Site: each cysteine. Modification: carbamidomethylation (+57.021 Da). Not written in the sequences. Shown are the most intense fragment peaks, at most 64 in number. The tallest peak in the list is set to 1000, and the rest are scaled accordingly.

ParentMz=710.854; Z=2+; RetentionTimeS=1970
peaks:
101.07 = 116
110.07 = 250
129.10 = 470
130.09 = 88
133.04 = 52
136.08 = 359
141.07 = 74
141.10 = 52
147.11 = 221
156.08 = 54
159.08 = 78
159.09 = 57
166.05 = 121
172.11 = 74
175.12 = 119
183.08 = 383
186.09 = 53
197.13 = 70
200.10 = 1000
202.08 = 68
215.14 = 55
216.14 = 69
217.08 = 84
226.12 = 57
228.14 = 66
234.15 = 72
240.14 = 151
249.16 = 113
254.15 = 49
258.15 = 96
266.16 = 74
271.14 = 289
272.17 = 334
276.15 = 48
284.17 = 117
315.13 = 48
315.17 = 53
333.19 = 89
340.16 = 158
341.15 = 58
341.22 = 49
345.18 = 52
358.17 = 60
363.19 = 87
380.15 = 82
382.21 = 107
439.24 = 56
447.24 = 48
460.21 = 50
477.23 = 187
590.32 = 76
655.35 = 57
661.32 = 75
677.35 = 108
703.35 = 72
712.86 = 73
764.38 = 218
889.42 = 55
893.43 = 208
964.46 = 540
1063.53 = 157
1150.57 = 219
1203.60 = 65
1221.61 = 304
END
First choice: AQASVAESSLNSEK (confidence 0.99)
Mods: none | Elemental formula: C57H97N17O25 | Matched intensity: 66% | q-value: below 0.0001 | Protein: 26S proteasome regulatory subunit RPN8 (RPN8, A0A1D8PNA8) | Organism: Candida albicans | Residues the ladder does not order: A1-Q2
Annotation:
101.07  Q immonium
129.10  y1-18
130.09  y1-17
141.07  int AS-18
147.11  y1
159.08  int AS
172.11  a2
183.08  b2-17
200.10  b2
202.08  int NS
217.08  int ES
228.14  int LN
258.15  y2-18
271.14  b3
276.15  y2
315.17  int SLN
340.16  b4-18
341.15  b4-17
345.18  y3-18
358.17  b4
363.19  y3
439.24  b5-18
460.21  y4-17
477.23  y4
590.32  y5
677.35  y6
764.38  y7
893.43  y8
964.46  y9
1063.53  y10
1150.57  y11
1203.60  y12-18
1221.61  y12

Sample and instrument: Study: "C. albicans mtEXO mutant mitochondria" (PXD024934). The sample derives from Candida albicans. The digestion used trypsin. Setup: LTQ Orbitrap Elite, HCD.